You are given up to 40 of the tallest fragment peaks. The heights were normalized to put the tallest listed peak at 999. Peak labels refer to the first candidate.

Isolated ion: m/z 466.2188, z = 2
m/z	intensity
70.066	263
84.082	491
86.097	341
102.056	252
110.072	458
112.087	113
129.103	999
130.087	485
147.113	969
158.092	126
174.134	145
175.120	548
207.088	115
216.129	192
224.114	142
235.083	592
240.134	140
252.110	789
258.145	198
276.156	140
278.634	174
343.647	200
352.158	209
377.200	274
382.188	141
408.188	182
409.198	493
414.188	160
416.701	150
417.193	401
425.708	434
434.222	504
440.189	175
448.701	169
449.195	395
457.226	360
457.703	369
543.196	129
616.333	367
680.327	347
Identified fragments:
* 147.113 = y1 +K
* 276.156 = y2 +E
* 680.327 = y6
* 409.198 = y7++ +H
* 252.110 = b2 +NH
* 543.196 = b5 +GM[Oxidation]S
* 129.103 = y1-H2O
* 130.087 = y1-NH3
* 258.145 = y2-H2O
* 616.333 = y6-CH4SO
* 377.200 = y7-CH4SO++
* 235.083 = b2-NH3
* 224.114 = a2
* 434.222 = p-CH4SO++
* 457.703 = p-NH3++
* 84.082 = K-NH3 immonium
* 86.097 = L/I immonium
* 102.056 = E immonium
* 110.072 = H immonium
Assignment: NHGM[Oxidation]SLEK 0.99
Modifications: oxidation on M4 | Monoisotopic mass: 930.4229 Da | Backbone bonds with an ion: 5 of 7 | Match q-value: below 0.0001 | Protein match: Annexin (Esi_0133_0048, D7FJE4) | Location: 576-583 | Organism: Ectocarpus siliculosus | Residues whose order the peaks leave open: G3-S5

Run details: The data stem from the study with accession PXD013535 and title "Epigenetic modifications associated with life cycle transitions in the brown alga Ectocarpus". The specimen is from Ectocarpus siliculosus. Sample details: strain: Ec32; material: histones from isolated nuclei; extract: acid-extracted histones, SDS-PAGE gel band, protease digest. The enzyme used for digestion was trypsin. The mass spectrometer used was Q Exactive HF-X, with HCD as the fragmentation method.